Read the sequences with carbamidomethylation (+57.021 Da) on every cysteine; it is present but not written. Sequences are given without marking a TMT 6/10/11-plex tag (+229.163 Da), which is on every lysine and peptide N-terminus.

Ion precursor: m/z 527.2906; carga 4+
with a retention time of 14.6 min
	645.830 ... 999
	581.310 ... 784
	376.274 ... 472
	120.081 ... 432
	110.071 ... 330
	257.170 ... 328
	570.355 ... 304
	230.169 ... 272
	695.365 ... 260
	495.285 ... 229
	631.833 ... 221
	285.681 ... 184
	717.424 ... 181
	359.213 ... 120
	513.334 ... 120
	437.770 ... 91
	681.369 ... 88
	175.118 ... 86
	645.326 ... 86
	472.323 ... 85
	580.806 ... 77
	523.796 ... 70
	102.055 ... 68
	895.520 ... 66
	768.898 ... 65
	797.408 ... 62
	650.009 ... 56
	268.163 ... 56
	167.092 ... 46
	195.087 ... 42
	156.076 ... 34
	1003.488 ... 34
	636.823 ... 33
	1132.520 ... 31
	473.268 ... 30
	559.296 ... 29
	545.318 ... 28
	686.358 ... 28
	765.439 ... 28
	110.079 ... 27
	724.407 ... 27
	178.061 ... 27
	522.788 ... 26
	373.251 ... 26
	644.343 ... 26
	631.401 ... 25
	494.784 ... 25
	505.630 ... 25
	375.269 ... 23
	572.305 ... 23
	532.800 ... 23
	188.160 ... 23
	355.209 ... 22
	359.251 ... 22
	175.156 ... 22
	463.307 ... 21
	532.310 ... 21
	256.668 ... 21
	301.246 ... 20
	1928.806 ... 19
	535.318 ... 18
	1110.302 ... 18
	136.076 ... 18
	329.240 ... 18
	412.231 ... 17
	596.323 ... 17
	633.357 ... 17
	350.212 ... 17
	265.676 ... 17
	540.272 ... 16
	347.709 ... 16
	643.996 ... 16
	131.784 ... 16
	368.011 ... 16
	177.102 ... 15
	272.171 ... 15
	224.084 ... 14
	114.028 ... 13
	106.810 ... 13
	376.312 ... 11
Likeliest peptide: GTKEDGDEVFGHK, 0.99
Modifications: only the fixed ones | Elemental formula: C84[13C]12H151N20[15N]3O29 | Monoisotopic mass: 2105.1362 Da | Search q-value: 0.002 | Protein match: RCSD domain containing 1 (RCSD1, A0A8V0Y4C0) | Position in protein: 213-225 | Precursor neutral mass: 2105.133 Da | Cleavage: one end was not made by the enzyme | Residues the ladder does not order: G1-K3
Assigned peaks:
  376.27 y1
  513.33 y2
  257.17 y2^2+
  570.36 y3
  285.68 y3^2+
  717.42 y4
  359.21 y4^2+
  473.27 y6^2+
  559.30 y8^2+
  373.25 b3^2+
  437.77 b4^2+
  495.29 b5^2+
  523.80 b6^2+
  581.31 b7^2+
  645.83 b8^2+
  695.37 b9^2+
  768.90 b10^2+
  797.41 b11^2+
  359.25 y1-17
  572.31 b7-18^2+
  636.82 b8-18^2+
  686.36 b9-18^2+
  522.79 precursor-18^4+
  167.09 int GH-28
  195.09 int GH
  102.06 Imm-E
  110.07 Imm-H
  120.08 Imm-F
  230.17 cleaved tag

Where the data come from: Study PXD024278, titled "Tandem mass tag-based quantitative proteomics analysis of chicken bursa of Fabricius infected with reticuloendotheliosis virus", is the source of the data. The origin of the sample is Gallus gallus. Recorded for this sample: strain: specific-pathogen-free chicken; material: bursa of Fabricius; fraction: 5. The peptides result from digestion with trypsin. Precursors were fragmented using HCD; instrument: Q Exactive Plus.